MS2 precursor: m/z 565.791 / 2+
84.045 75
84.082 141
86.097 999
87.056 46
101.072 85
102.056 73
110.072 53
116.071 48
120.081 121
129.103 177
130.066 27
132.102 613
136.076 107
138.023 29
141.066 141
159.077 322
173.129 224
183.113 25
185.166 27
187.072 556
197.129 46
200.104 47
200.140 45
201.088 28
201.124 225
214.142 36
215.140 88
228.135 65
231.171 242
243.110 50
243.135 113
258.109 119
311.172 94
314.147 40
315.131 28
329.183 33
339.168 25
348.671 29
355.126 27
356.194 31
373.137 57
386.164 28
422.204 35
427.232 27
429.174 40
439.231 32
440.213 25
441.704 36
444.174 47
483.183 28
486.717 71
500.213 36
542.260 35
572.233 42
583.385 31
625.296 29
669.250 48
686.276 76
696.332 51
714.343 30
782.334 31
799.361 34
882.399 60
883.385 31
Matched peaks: y1 (132.102) | y2 (231.171) | b2 (187.072) | b3 (258.109) | b4 (373.137) | b5 (444.174) | b6 (572.233) | b7 (686.276) | b8 (799.361) | b4-H2O (355.126) | b7-NH3 (669.250) | b8-NH3 (782.334) | b9-H2O (882.399) | b9-NH3 (883.385) | a2 (159.077) | int(TV-CO) (173.129) | int(TV-H2O) (183.113) | int(IT-H2O) (197.129) | int(AQ) (200.104) | int(NI-CO) (200.140) | int(EA) (201.088) | int(TV) (201.124) | int(IT) (215.140) | int(NI) (228.135) | int(QN) (243.110) | int(NIT-H2O) (311.172) | int(AQN) (314.147) | int(DAQ) (315.131) | int(NIT) (329.183) | int(QNI) (356.194) | int(AQNI) (427.232) | int(DAQN) (429.174) | imm E-H2O (84.045) | imm L/I (86.097) | imm N (87.056) | imm Q (101.072) | imm E (102.056)
Candidates, best first:
1. GEADAQNITVL (99%)
Mods: none
Monoisotopic mass: 1129.5615 Da
Explained intensity: 75%
Bonds covered: 9 of 10
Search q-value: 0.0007
Taxon: Homo sapiens
Neutral mass: 1129.567 Da
Order not shown by the fragments: G1-E2

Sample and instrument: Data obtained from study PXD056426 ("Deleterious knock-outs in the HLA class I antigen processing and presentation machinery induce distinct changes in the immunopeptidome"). Sample from Homo sapiens. Sample details: strain: HAP1; material: cultured cells; extract: HLA class I immunopeptides (W6/32 immunoprecipitation). Protease: none. Fragmentation: HCD; instrument: Q Exactive HF.